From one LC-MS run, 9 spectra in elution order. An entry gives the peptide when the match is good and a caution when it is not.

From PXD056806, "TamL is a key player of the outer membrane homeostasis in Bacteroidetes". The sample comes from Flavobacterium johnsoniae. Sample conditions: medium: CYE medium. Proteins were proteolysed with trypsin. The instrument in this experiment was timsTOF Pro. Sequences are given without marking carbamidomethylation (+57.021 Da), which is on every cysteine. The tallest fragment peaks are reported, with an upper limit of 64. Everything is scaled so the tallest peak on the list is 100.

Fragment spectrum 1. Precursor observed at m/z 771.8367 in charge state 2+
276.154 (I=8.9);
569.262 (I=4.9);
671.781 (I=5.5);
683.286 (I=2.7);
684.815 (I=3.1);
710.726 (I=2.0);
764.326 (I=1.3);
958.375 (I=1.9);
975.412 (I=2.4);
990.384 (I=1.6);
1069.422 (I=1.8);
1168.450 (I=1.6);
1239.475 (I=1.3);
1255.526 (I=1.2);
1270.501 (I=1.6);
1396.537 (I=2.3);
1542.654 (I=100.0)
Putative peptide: SLSADDRDDYEEK - 99%
Annotated peaks: y2 = 276.154; y11++ = 671.781; y5 = 683.286; b9-NH3 = 958.375; b9 = 975.412; y8 = 1069.422; y10 = 1255.526; b12 = 1396.537; p = 1542.654

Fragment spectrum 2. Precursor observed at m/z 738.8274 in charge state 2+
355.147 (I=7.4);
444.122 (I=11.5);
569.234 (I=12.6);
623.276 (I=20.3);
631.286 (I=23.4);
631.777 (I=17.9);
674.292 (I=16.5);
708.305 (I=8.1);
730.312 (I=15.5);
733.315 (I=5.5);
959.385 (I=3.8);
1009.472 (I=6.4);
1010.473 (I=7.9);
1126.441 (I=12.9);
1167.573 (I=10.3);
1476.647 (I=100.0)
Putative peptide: ESHNTSIDMEWK - 90%
Annotated peaks: b5 = 569.234; y11++ = 674.292; y5 = 708.305; p-NH3++ = 730.312; y8 = 1009.472; y8 isotope = 1010.473; b10-H2O = 1126.441; p = 1476.647

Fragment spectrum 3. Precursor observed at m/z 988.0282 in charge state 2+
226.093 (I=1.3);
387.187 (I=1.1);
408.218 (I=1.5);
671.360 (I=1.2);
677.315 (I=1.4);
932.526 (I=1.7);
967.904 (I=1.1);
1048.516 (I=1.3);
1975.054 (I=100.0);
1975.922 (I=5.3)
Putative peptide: KSTAGGGEIIENPILSNFK - 60%
Annotated peaks: y3 = 408.218; y8 = 932.526; p = 1975.054

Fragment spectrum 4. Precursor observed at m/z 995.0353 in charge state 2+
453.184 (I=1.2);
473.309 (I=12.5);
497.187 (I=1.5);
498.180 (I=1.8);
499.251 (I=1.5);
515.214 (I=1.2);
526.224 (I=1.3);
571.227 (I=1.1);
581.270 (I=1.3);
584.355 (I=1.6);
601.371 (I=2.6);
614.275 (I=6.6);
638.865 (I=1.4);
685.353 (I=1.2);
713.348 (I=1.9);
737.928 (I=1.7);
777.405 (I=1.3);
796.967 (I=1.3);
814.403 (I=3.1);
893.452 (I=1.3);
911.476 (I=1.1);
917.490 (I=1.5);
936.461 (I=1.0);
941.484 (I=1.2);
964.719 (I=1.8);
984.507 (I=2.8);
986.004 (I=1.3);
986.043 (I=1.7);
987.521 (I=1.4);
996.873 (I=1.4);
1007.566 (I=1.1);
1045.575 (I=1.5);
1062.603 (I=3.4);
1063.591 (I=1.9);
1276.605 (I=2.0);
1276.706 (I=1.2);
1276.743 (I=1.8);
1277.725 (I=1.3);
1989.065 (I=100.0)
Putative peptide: DANVDVVTIGQYLQPTKK - 90%
Annotated peaks: y4 = 473.309; b5-NH3 = 498.180; b5 = 515.214; y5-NH3 = 584.355; y5 = 601.371; b6 = 614.275; y11++ = 638.865; a7 = 685.353; b7 = 713.348; y13++ = 737.928; b8 = 814.403; b10 = 984.507; p-H2O++ = 986.043; y9-NH3 = 1045.575; y9 = 1062.603; y11 = 1276.743

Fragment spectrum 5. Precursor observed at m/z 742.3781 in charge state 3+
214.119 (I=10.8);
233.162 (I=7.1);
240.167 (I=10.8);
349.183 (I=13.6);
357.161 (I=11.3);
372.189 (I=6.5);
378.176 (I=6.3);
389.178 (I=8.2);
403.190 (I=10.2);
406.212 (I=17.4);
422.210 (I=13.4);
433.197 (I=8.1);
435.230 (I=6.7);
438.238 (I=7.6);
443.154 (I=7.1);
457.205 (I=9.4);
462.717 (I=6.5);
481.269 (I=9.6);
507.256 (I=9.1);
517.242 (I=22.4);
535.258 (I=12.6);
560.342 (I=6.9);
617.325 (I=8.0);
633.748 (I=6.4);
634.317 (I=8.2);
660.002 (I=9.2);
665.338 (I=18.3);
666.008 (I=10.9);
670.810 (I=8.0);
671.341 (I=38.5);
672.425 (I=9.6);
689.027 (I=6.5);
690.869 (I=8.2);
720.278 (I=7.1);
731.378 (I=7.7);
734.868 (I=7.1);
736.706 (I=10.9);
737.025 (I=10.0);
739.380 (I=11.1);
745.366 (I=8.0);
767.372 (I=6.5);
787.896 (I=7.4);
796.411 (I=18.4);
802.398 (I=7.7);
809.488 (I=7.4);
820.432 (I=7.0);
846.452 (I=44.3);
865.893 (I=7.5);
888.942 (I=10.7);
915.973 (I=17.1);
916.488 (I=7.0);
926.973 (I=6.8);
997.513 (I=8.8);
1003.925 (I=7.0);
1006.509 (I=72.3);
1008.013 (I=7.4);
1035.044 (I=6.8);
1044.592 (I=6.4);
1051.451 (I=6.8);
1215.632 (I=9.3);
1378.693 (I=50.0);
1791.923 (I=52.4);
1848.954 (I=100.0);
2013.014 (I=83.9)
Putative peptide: GGVYGTVNVYGDFSHLTPTIK - 99%
Annotated peaks: b3 = 214.119; int. GTVN = 372.189; a6 = 507.256; b6-H2O = 517.242; b6 = 535.258; b7 = 634.317; y18+++ = 671.341; y6 = 672.425; p-NH3+++ = 736.706; y13++ = 739.380; y14-NH3++ = 787.896; y14++ = 796.411; y7 = 809.488; y17-H2O++ = 915.973; y18-H2O++ = 997.513; y18++ = 1006.509; y11 = 1215.632; y12 = 1378.693; y16 = 1791.923; y17 = 1848.954

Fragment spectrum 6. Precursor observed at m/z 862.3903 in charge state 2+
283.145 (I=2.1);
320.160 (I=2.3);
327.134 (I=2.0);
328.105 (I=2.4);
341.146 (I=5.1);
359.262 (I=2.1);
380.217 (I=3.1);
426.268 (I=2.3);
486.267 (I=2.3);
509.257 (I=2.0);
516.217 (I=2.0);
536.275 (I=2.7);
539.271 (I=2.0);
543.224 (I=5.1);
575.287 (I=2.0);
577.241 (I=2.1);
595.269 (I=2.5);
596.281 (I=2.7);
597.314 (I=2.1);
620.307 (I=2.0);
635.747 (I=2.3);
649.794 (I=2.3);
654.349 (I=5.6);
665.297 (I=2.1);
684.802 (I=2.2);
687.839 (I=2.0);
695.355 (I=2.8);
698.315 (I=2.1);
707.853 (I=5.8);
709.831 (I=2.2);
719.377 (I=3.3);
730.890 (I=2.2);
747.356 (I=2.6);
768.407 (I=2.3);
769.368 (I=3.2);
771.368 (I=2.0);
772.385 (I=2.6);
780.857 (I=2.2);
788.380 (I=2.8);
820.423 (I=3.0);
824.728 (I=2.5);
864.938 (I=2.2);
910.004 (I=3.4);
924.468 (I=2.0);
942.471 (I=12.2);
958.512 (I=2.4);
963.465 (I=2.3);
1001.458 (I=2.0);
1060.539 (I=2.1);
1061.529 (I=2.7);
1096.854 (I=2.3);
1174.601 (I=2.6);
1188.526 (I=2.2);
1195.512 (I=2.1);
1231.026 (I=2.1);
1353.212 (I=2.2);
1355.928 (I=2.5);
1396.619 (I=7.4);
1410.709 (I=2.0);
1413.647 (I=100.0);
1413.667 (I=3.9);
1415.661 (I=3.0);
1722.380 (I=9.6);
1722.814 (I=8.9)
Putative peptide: YFPQDMATDYIGFR - 90%
Annotated peaks: a2 = 283.145; int. PQD = 341.146; int. PQDMA = 543.224; y11-H2O++ = 649.794; y12-H2O++ = 698.315; y13++ = 780.857; y8-H2O = 924.468; y8 = 942.471; y10 = 1188.526; y12-NH3 = 1396.619; y12 = 1413.647

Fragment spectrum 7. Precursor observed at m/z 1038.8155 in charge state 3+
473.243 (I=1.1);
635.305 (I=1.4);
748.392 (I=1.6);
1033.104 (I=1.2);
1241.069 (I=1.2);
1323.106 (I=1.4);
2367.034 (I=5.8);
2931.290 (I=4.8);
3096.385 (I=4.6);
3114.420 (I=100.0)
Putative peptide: LATGEYIGCFGLTEPDHGSDPGSMITNFK - 60%
Annotated peaks: b6 = 635.305; b7 = 748.392; y22 = 2367.034; p = 3114.420

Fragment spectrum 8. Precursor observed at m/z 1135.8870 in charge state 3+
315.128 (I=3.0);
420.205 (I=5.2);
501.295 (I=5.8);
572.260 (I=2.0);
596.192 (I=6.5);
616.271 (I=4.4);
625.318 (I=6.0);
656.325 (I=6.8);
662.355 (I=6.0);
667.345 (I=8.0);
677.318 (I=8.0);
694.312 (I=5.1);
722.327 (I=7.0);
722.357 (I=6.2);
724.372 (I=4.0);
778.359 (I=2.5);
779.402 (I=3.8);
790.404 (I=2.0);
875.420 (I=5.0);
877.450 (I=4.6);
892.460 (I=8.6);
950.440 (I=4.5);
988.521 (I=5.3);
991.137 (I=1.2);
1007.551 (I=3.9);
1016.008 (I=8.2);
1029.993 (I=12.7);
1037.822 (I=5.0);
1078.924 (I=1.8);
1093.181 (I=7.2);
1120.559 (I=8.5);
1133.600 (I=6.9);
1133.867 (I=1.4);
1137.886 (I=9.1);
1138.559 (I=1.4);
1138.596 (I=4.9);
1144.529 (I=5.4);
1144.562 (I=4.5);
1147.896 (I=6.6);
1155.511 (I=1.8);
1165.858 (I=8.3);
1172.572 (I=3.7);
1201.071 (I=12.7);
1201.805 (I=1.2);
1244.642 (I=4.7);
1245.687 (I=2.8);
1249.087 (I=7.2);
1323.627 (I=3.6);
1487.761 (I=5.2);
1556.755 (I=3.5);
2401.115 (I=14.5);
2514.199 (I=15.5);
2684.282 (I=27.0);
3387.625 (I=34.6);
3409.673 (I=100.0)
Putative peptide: FFAENLGILDNNTADDAVTTVKGNPYTYWR - 60%
Annotated peaks: y4 = 625.318; b6 = 722.357; b8-NH3 = 875.420; b8 = 892.460; b9-NH3 = 988.521; b10 = 1120.559; y21++ = 1201.071; y22-NH3++ = 1249.087; y21 = 2401.115; y22 = 2514.199; y24 = 2684.282

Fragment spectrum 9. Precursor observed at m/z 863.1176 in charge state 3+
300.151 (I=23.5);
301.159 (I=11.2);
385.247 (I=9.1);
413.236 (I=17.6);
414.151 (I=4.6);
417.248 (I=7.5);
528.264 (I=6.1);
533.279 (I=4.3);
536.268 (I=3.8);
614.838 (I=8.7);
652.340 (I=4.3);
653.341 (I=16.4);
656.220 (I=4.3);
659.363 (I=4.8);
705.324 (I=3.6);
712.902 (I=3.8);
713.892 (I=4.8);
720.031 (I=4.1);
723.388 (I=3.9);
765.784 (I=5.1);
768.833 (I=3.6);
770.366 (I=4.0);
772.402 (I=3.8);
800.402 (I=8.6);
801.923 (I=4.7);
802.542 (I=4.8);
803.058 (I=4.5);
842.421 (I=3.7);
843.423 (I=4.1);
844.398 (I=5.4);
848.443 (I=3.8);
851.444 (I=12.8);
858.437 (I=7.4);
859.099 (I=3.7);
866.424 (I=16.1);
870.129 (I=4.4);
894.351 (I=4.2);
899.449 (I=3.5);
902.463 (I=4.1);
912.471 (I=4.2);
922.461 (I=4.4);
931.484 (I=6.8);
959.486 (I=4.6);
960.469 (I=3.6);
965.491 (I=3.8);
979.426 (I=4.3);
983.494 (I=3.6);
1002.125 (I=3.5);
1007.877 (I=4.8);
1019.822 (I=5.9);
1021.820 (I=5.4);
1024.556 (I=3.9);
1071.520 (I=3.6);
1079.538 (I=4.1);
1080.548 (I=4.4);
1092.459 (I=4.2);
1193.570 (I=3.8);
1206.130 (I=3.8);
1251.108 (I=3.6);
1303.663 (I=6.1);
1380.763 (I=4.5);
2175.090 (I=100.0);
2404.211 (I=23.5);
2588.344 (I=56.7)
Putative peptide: IADIPESTMKPVIEEFQIELER - 90%
Annotated peaks: b3 = 300.151; b4 = 413.236; y3 = 417.248; y4-H2O = 528.264; y10++ = 653.341; y5 = 659.363; y15-H2O++ = 922.461; y15++ = 931.484; y18-NH3++ = 1079.538; y20-NH3++ = 1193.570; y18 = 2175.090